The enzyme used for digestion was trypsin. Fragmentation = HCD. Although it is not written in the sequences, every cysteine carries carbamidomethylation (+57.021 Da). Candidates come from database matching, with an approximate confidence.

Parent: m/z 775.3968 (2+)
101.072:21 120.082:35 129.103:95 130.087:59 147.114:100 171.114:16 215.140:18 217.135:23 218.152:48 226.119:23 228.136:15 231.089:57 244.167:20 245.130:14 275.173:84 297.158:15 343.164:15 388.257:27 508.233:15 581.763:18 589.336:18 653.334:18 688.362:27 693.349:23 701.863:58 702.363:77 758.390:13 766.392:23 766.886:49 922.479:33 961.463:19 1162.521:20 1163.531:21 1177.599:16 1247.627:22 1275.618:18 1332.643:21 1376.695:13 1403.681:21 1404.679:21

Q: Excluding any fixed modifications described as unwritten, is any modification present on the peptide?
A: No.

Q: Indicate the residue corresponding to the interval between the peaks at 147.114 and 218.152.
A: The distance between the peaks is 71.038, which fits the residue mass of alanine (A), 71.037.

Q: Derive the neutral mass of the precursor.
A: Neutral mass: 1548.779 Da; formula: (m/z − 1.00728) × 2.

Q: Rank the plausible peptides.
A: FPQAMRTESNLGAK
Reliability: very strong
Other possibilities: nothing close

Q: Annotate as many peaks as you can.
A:
101.07  imm. Q
120.08  imm. F
129.10  y1-H2O
130.09  y1-NH3
147.11  y1
171.11  int LG
217.14  a2
218.15  y2
226.12  int PQ
228.14  int NL
245.13  b2
275.17  y3
297.16  int PQA
388.26  y4
581.76  b10²⁺
589.34  y6
653.33  y12²⁺
693.35  b13-H2O²⁺
701.86  y13²⁺
702.36  y13²⁺ 13C
766.39  precursor-H2O²⁺
766.89  precursor-NH3²⁺
961.46  b8
1162.52  b10
1163.53  b10 13C
1177.60  y11
1247.63  a11
1275.62  b11
1332.64  b12
1403.68  b13
1404.68  b13 13C